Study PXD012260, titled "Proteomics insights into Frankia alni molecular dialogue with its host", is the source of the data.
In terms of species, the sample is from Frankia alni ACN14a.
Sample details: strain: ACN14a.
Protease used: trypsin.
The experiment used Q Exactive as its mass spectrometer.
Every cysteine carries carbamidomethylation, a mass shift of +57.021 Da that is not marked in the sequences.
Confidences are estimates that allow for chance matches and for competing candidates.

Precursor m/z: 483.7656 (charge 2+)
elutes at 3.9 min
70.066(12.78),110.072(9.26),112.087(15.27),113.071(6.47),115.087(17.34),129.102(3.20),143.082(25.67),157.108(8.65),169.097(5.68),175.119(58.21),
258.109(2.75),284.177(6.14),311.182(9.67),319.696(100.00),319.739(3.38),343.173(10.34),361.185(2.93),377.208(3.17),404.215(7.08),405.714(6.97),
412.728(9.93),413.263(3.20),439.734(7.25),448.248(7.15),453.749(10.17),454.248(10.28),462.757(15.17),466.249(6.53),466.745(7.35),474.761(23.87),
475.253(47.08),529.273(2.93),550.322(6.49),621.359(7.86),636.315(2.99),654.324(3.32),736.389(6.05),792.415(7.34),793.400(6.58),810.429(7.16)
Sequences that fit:
* AAADAHVRR | firm
PTMs: none
Theoretical neutral mass: 965.5155 Da
Taxon: Frankia alni
Measured neutral mass: 965.517 Da
Stretches of unproven order: H6-V7
Assignments:
110.072 → H immonium
112.087 → R-NH3 immonium
115.087 → a2
143.082 → b2
157.108 → y1-H2O
175.119 → y1
258.109 → int. AAD
284.177 → y4++
311.182 → y5-NH3++
319.696 → y5++
377.208 → y6++
404.215 → y7-NH3++
412.728 → y7++
413.263 → y3-NH3
439.734 → y8-NH3++
448.248 → y8++
474.761 → precursor-H2O++
475.253 → precursor-NH3++
550.322 → y4-NH3
621.359 → y5-NH3
636.315 → b7
736.389 → y6-NH3
792.415 → b8